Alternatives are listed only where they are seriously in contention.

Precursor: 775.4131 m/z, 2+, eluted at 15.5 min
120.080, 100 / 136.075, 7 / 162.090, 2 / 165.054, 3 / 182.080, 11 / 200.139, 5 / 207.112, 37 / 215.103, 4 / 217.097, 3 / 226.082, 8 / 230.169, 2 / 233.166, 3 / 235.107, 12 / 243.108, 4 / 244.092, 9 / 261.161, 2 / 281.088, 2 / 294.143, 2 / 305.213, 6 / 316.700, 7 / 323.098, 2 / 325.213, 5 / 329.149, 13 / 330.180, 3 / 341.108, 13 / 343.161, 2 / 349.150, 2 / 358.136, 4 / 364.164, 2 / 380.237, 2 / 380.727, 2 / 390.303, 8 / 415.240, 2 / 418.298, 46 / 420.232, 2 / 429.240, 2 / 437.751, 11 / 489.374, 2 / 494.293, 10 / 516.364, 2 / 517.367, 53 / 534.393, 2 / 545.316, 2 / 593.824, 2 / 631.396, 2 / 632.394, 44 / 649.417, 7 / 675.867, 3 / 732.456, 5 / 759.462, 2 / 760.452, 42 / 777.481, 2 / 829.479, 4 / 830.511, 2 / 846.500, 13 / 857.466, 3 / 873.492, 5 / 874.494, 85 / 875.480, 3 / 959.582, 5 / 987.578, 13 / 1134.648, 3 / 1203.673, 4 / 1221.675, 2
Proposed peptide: (+304.21)-LVDQNIFSFY, probability 99%
Modifications: a TMTpro tag on the N-terminus | Chemical formula: C68[13C]7H109N13[15N]2O20 | Theoretical neutral mass: 1548.8149 Da | Explained intensity: 81% | Backbone bonds with an ion: 9 of 9 | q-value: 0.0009 | Precursor neutral mass: 1548.812 Da | Specificity: one end was not made by the enzyme | Stretches of unproven order: none
Peak annotations:
120.08  immonium F
136.08  immonium Y
182.08  y1
207.11  internal FS-CO
215.10  internal VD
217.10  internal FS-H2O
233.17  internal IF-CO
235.11  internal FS
243.11  internal QN
244.09  internal DQ
261.16  internal IF
305.21  tag ion
329.15  y2
343.16  internal VDQ
358.14  internal DQN
390.30  a1
418.30  b1
489.37  a2
517.37  b2
632.39  b3
732.46  a4
760.45  b4
846.50  a5
857.47  b5-NH3
874.49  b5
959.58  a6
987.58  b6
1134.65  b7
1203.67  b8-H2O
1221.68  b8

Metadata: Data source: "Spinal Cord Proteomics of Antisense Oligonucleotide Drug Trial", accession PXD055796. Taxon: Homo sapiens. Sample details: run type: fraction series; material: spinal cord tissue; extract: high-pH reversed-phase peptide fraction; fraction: 06. Digestion: trypsin. The mass spectrometer used was Orbitrap Astral, with HCD as the fragmentation method.